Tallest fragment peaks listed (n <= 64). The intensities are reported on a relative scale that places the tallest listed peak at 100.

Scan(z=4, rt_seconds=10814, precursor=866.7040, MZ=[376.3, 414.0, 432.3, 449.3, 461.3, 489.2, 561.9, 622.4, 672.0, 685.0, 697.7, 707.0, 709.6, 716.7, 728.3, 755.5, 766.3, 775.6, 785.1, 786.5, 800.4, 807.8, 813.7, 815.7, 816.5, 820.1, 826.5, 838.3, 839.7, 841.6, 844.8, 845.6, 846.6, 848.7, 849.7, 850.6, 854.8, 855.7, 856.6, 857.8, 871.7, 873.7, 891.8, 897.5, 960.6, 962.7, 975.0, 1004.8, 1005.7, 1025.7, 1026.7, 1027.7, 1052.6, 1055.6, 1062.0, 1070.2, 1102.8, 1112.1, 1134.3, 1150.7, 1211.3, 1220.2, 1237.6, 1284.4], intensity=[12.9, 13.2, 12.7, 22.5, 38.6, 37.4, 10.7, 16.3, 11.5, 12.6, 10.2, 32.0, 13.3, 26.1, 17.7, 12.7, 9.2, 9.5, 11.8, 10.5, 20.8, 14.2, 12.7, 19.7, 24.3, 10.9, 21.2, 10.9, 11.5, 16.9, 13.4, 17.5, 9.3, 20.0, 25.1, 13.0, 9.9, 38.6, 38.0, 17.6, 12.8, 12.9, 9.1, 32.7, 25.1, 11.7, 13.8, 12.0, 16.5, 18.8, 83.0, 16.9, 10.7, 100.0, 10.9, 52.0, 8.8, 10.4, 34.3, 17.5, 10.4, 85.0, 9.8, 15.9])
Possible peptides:
#1 (+229.16)-TTPPEAAQN(+0.98)GQSPMAALILVADNAGGSHASK(+229.16) | 0.90
Modified residues: a TMT 6/10/11-plex tag on the N-terminus, deamidation on N9 and a TMT 6/10/11-plex tag on K31
Elemental formula: C142[13C]8H245N39[15N]2O50S
Calculated monoisotopic mass: 3462.7819 Da
Share of listed intensity explained: 36%
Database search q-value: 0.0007
Protein match: Interferon regulatory factor 2-binding protein 2 (IRF2BP2, Q7Z5L9)
Residues the ladder does not order: T1-T2, P3-E5, N9-G10, P13-A16, V20-G25, G26-S30
Fragment assignments:
376.3: y1
432.3: b2
672.0: y12++
685.0: y19+++
707.0: b12++
755.5: b5
785.1: y14++
815.7: y6
826.5: b6
841.6: y15++
897.5: b7
1025.7: b8
1026.7: y19++
1070.2: y20++
1134.3: y21++
1220.2: y23++
1284.4: y24++

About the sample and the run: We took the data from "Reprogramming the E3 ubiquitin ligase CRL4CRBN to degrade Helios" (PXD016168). Species of origin: Homo sapiens. Experimental condition: run type: fraction series; strain: Jurkat; material: cells; health: T-cell acute lymphoblastic leukemia cell line; time: 4 hours; tmt channels: vehicle (DMSO) x3, ALV1 1 µM, ALV2 1 µM; fraction: 9. Digestion enzyme: trypsin. Fragmentation: CID; instrument: Orbitrap Fusion Lumos. MS2 resolution: low (0.5 m/z tolerance).